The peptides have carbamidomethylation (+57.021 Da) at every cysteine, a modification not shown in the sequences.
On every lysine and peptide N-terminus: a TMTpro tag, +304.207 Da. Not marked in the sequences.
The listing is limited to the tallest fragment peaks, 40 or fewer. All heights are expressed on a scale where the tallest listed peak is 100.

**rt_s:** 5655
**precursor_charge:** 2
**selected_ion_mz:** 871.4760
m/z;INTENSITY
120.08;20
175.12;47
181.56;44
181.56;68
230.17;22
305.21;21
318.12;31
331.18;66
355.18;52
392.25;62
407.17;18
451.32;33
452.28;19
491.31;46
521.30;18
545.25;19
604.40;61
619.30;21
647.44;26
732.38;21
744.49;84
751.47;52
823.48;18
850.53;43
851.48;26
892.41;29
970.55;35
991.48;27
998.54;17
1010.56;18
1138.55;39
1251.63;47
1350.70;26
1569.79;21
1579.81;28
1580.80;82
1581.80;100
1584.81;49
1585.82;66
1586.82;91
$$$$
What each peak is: 120.08 -> immonium F, 175.12 -> y1, 305.21 -> whole tag, 318.12 -> y2-17, 392.25 -> b1, 407.17 -> internal-FVC, 491.31 -> b2, 545.25 -> y4-17, 604.40 -> b3, 619.30 -> y5, 732.38 -> y6, 751.47 -> b4, 850.53 -> b5, 892.41 -> y7, 991.48 -> y8, 1010.56 -> b6, 1138.55 -> y9, 1251.63 -> y10, 1350.70 -> y11
Candidate: SVLFVCLGNICR
Est. probability: 0.99
Modified residues: only the fixed ones
Elemental formula: C70[13C]7H129N19[15N]2O20S2
Theoretical neutral mass: 1740.9340 Da
Mass error: +2.0 ppm
Share of listed intensity explained: 40%
Cleavages seen: 8 of 11
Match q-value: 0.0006
From protein: Low molecular weight phosphotyrosine protein phosphatase (ACP1, P24666)
Residues whose order the peaks leave open: G8-C11

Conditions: The sample comes from Homo sapiens. Conditions of this sample: strain: HEK293T; material: cell lysate; extract: DBIA-labelled cysteine peptides, streptavidin enrichment. The protease here was trypsin. These are HCD spectra acquired on Orbitrap Eclipse.